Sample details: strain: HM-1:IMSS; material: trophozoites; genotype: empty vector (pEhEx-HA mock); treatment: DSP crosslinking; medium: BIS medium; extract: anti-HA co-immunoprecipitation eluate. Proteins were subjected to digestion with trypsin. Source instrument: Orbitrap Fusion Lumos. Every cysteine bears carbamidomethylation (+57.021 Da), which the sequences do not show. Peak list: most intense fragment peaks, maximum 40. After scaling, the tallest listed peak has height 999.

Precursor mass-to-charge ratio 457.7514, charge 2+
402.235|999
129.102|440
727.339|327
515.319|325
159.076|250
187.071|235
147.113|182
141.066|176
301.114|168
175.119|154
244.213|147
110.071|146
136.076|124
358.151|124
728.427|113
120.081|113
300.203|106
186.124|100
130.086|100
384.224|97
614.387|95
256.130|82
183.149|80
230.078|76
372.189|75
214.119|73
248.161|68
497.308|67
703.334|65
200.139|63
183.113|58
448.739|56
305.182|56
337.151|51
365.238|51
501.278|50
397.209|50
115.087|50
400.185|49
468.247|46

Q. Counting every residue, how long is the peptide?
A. The peptide is 9 residues long.

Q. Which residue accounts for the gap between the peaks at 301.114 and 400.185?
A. The observed gap, 99.071, agrees with the residue mass of valine (V), 99.068.

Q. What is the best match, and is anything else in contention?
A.
#1 ADNVIPGTK - 0.99

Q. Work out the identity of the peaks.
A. {"y1-18": 129.102, "y1-17": 130.086, "y1": 147.113, "a2": 159.076, "int. NV-28": 186.124, "b2": 187.071, "int. NV": 214.119, "int. DN": 230.078, "y2": 248.161, "int. PGT": 256.130, "b3": 301.114, "y3": 305.182, "a4": 372.189, "y4-18": 384.224, "b4": 400.185, "y4": 402.235, "y5-18": 497.308, "y5": 515.319, "y6": 614.387, "y7": 728.427}

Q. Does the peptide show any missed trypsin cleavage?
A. No.

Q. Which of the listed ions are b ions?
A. b2, b3 and b4.

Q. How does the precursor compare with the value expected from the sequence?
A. Calculated m/z: 457.7507; error: +1.5 ppm.